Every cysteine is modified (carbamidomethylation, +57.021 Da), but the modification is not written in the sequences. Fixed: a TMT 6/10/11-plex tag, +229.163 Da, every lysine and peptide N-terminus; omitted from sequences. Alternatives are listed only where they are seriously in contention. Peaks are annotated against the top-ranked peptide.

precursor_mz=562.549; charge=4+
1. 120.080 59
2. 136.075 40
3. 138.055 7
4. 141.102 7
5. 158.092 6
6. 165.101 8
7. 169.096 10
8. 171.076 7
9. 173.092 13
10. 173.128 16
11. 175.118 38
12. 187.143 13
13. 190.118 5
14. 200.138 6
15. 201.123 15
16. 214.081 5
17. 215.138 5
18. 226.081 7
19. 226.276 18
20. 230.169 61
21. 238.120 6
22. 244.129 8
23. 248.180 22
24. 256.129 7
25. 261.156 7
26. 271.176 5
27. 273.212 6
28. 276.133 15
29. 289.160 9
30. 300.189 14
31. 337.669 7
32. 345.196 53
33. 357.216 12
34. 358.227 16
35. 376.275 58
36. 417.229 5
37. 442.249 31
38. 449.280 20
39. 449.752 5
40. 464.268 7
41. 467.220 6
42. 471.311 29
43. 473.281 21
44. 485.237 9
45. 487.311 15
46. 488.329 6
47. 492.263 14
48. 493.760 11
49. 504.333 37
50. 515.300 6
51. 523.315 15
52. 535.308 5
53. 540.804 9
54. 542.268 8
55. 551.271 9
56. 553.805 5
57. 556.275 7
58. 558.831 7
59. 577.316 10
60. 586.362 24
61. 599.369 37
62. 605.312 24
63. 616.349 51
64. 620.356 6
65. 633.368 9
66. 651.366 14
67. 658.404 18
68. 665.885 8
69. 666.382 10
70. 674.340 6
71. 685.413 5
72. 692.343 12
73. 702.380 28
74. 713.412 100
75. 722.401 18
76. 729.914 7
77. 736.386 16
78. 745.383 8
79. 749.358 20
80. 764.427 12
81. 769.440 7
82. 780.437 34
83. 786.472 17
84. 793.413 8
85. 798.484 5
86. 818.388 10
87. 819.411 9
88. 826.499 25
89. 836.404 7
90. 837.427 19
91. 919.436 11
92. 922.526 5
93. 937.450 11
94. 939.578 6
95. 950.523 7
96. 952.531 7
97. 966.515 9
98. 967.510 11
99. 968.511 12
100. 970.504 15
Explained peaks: 376.275 = y1 | 504.333 = y2 | 651.366 = y3 | 722.401 = y4 | 345.196 = b1 | 442.249 = b2 | 605.312 = b3 | 692.343 = b4 | 749.358 = b5 | 836.404 = b6 | 937.450 = b7 | 487.311 = y2-NH3 | 658.404 = y4-CH4SO | 818.388 = b6-H2O | 919.436 = b7-H2O | 577.316 = a3 | 120.080 = imm. F | 136.075 = imm. Y | 230.169 = cleaved tag
Putative IDs: {"DPYSGSTISLFQAM(+15.99)QK": "99%"}
Modifications: oxidation on M14
Explained intensity: 33%
Bond coverage: 11 of 15
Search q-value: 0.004
From protein: Plectin (PLEC, Q15149)
Species: Homo sapiens
Precursor neutral mass: 2246.167 Da
Residues whose order the peaks leave open: I8-Q12

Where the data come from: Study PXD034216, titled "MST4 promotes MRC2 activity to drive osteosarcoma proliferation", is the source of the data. The sample was taken from Homo sapiens. Sample conditions: strain: SaOS-2; material: osteosarcoma cells; tmt mix: MST4 overexpression and empty vector control, three replicates each. For digestion, trypsin was used. MS instrument: Orbitrap Fusion | fragmentation: HCD.